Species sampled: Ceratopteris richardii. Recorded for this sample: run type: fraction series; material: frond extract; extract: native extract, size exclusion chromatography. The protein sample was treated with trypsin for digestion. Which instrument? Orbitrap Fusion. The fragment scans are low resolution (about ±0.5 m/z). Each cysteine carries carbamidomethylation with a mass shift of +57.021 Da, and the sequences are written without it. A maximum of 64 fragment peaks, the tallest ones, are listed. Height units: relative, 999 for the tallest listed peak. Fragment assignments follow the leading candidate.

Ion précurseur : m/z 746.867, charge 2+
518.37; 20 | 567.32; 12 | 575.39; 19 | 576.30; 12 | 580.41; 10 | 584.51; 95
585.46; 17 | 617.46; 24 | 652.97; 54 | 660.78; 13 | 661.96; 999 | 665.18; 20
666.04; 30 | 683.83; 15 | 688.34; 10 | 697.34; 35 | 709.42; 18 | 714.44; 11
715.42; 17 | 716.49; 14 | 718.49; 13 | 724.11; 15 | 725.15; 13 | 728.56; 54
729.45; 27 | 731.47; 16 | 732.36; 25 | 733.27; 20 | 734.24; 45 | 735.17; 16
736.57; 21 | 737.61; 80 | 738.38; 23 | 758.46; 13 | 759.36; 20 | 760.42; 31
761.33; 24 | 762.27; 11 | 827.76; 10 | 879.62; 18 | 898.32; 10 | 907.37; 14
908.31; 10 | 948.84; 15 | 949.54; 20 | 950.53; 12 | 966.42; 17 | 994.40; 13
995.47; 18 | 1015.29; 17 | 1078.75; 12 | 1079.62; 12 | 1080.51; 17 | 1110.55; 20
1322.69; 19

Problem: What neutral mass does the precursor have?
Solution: 1491.719 Da, found by subtracting 1.00728 from the m/z and multiplying the difference by 2.

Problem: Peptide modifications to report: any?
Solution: Nope.

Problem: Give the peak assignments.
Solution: [(518.37, "y4"), (617.46, "y5 +V"), (732.36, "y6 +D"), (661.96, "y12^2+"), (697.34, "y13^2+ +A"), (949.54, "y8-17"), (652.97, "y12-18^2+"), (737.61, "p-18^2+"), (950.53, "y8-17 isotope")]

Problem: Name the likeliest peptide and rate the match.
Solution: VAPDGSSFDVLTER (99%)

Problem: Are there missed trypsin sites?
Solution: Missed cleavages: none.

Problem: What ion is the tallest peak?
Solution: Ion y12^2+ is the peak at m/z 661.96: the last 12 residues (PDGSSFDVLTER), charge 2+.